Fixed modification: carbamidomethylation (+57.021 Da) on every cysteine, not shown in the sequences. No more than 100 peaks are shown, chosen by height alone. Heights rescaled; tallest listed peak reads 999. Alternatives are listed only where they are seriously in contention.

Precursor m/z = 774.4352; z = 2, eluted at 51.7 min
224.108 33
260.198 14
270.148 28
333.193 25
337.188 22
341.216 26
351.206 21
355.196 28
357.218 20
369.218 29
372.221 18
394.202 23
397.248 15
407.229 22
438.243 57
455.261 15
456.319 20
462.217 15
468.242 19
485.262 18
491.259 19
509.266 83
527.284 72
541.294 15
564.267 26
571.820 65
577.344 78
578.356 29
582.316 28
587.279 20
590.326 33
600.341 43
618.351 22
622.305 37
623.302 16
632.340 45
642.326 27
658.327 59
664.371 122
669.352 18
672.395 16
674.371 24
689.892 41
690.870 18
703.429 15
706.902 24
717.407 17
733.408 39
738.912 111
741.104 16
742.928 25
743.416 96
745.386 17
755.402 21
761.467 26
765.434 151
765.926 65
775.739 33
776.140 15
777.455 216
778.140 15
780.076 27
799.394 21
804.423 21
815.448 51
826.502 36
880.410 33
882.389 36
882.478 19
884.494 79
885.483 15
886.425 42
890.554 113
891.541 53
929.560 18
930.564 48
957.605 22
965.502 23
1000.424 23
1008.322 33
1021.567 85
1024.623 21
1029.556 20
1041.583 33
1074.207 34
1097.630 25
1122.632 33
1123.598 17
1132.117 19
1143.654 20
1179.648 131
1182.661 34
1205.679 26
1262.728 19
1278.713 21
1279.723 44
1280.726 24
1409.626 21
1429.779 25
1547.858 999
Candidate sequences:
  APTVGTMLLSGIM[Oxidation]LK (near certain, 99%)
PTMs: oxidation on M13
Formula: C68H122N16O20S2
Calculated monoisotopic mass: 1546.8463 Da
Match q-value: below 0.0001
Precursor neutral mass: 1546.856 Da
Assigned peaks: 260.198: y2 | 270.148: b3 | 351.206: b4-H2O | 355.196: int. PTVG | 369.218: b4 | 407.229: y3 | 456.319: y4-CH4SO | 509.266: b6-H2O | 527.284: b6 | 577.344: y5 | 590.326: y11++ | 658.327: b7 | 664.371: y6 | 738.912: y14++ | 765.434: prec-H2O++ | 765.926: prec-NH3++ | 777.455: y7 | 884.494: b9 | 890.554: y8 | 1021.567: y9 | 1122.632: y10 | 1123.598: b12-H2O | 1179.648: y11 | 1278.713: y12 | 1547.858: prec

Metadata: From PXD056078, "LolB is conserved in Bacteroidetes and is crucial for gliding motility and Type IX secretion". Sample origin: Flavobacterium johnsoniae. The sample was digested using trypsin. Mass spectrometer used: timsTOF Pro.